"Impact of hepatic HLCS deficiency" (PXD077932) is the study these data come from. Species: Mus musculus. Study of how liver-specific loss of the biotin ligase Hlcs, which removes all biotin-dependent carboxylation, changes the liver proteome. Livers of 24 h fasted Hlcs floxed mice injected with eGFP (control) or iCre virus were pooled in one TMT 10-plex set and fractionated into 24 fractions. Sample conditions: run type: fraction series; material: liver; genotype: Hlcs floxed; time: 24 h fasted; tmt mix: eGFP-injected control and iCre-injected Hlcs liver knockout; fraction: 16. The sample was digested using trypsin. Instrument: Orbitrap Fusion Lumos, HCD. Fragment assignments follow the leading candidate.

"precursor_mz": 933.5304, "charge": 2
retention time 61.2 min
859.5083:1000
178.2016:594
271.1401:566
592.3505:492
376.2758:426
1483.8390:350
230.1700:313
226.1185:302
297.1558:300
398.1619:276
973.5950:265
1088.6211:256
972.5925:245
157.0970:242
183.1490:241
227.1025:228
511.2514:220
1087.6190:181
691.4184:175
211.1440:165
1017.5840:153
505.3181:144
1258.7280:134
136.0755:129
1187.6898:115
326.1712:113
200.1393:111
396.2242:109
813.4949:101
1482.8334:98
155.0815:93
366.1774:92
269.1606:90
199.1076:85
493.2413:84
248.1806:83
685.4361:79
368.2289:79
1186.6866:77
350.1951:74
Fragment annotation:
mz,ion
859.5083,y6
271.1401,b3
592.3505,y3
376.2758,y1
230.1700,tag ion
226.1185,internal PGA
297.1558,internal PGAA
973.5950,y7+i
972.5925,y7
157.0970,b2
183.1490,internal LP-CO
511.2514,internal PGAAVD
1087.6190,y8
691.4184,y4
211.1440,internal LP
505.3181,y2
326.1712,internal DLP
396.2242,internal PGAAV
1482.8334,y13
155.0815,internal PG
1186.6866,y9
ID: GVNLPGAAVDLPAVSEK[TMT6plex]
Assignment confidence: 99%
Modifications: a TMT 6/10/11-plex tag on K17 | Chemical formula: C80[13C]4H141N20[15N]O26 | Precursor mass error: +0.1 ppm | Intensity explained: 65% | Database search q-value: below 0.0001 | Source protein: Pyruvate kinase PKM (Pkm, P52480) | Position in protein: 208-224 | Neutral mass: 1865.046 Da